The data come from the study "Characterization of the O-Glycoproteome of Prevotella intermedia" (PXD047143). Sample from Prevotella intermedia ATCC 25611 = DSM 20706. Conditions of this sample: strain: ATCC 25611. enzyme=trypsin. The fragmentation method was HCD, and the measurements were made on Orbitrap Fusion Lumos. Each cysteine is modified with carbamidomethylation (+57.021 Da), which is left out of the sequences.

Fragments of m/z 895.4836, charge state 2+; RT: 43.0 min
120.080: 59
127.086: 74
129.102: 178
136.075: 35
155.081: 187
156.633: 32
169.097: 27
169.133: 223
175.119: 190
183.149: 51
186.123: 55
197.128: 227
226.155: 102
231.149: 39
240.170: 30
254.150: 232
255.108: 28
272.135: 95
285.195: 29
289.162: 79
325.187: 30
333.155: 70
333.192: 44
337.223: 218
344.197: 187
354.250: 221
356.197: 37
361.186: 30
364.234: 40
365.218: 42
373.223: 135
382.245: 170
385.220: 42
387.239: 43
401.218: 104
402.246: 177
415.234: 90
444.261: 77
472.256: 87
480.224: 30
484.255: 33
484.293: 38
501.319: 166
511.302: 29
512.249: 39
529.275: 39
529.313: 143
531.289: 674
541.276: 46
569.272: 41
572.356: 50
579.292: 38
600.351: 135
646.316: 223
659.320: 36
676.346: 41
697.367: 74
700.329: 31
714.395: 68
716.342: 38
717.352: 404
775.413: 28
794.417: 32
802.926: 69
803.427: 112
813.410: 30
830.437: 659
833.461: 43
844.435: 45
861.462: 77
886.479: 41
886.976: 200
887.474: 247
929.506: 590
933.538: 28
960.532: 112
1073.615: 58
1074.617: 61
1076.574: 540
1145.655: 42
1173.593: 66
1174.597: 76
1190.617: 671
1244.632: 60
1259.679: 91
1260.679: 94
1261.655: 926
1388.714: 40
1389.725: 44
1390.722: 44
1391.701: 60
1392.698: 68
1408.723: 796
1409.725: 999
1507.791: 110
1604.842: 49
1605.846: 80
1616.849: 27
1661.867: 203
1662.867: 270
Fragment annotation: y1 +R (175.119), y2 +N (289.162), y3 +I (402.246), y4 +E (531.289), y5 +D (646.316), y6 +A (717.352), y7 +L (830.437), y8 +V (929.506), y9 +F (1076.574), y10 +N (1190.617), y11 +A (1261.655), y12 +F (1408.723), y13 +V (1507.791), y14 +P (1604.842), y14²⁺ (802.926), y15 +G (1661.867), b2 +KG (186.123), b4 +PV (382.245), b5 +F (529.313), b6 +A (600.351), b7 +N (714.395), b8 +F (861.462), b9 +V (960.532), b10 +L (1073.615), b12 +AD (1259.679), b13 +E (1388.714), y2-NH3 (272.135), y3-NH3 (385.220), y6-NH3 (700.329), y7-NH3 (813.410), y10-NH3 (1173.593), y11-NH3 (1244.632), y12-H2O (1390.722), y12-NH3 (1391.701), y14-NH3²⁺ (794.417), b2-NH3 (169.097), b4-H2O (364.234), b4-NH3 (365.218), b5-H2O (511.302), b7-NH3 (697.367), b8-NH3 (844.435), b9-NH3²⁺ (472.256), a4 (354.250), a5 (501.319), a6 (572.356), precursor-H2O²⁺ (886.479), precursor-NH3²⁺ (886.976), int. GP-CO (127.086), int. GP (155.081), int. PV-CO (169.133), int. PV (197.128), int. GPV (254.150), int. FAN (333.155), int. PVF (344.197), int. NFV (361.186), int. GPVF (401.218), int. PVFA (415.234), int. FANF (480.224), int. PVFAN (529.275), int. PVFANF (676.346), immonium F (120.080), y14²⁺ iso1 (803.427), precursor-NH3²⁺ iso1 (887.474), b10 iso1 (1074.617), y10-NH3 iso1 (1174.597), b12 iso1 (1260.679), b13 iso1 (1389.725), y12-NH3 iso1 (1392.698), y12 iso1 (1409.725), y14 iso1 (1605.846), y15 iso1 (1662.867)
Proposed sequence: KGPVFANFVLADEINR [0.99]
PTMs: none
Elemental formula: C82H128N22O23
Calculated monoisotopic mass: 1788.9523 Da
Bonds covered: 15 of 15
Observed mass: 1788.953 Da
Order taken from the database: none